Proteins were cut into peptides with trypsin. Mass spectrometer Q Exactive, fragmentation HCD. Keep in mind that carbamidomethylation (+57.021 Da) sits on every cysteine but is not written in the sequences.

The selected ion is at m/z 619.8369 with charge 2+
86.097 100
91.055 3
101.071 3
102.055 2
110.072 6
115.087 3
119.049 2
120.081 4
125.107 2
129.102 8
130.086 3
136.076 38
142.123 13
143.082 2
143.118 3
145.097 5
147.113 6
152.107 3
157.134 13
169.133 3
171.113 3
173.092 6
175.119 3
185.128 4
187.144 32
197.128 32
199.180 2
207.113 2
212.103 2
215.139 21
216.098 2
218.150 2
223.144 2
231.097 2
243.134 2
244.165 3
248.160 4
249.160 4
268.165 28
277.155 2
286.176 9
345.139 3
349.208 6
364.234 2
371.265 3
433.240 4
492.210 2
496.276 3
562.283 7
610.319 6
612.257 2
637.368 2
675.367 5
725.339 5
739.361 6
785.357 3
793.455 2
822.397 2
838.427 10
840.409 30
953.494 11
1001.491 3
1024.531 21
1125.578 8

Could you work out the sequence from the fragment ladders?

Precursor: m/z 619.8369; charge: 2+; neutral mass: 1237.659 Da.

Stepping through the y ions from the C-terminus, beginning from water plus a proton (19.018):
y1 147.113: +128.095 = K
y2 248.160: +101.047 = T
y3 349.208: +101.048 = T
y4 496.276: +147.068 = F
y5 610.319: +114.043 = N
y6 739.361: +129.042 = E
y7 840.409: +101.048 = T
y8 953.494: +113.085 = L/I
y9 1024.531: +71.037 = A
y10 1125.578: +101.047 = T
Spacing between the final y ion and MH+: 113.09 = L/I

We read the b series from the N-terminus, starting from a proton (1.007):
b2 215.139: +214.132 = a gap (could be L/I + T, in either order)
b3 286.176: +71.037 = A

This spectrum was matched to ITAITENFTTK, which has a computed mass of 1237.655 Da. The steps do not tell L from I, so the letters chosen there are not shown by the ladders.

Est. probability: 0.99
What each peak is: 147.113 y1; 248.160 y2; 349.208 y3; 496.276 y4; 610.319 y5; 739.361 y6; 840.409 y7; 953.494 y8; 1024.531 y9; 1125.578 y10; 215.139 b2; 286.176 b3; 129.102 y1-H2O; 130.086 y1-NH3; 822.397 y7-H2O; 197.128 b2-H2O; 268.165 b3-H2O; 187.144 a2; 145.097 int TA-CO; 157.134 int AI-CO; 173.092 int TA; 185.128 int AI; 231.097 int TE; 345.139 int TEN; 492.210 int TENF; 86.097 immonium L/I; 102.055 immonium E; 120.081 immonium F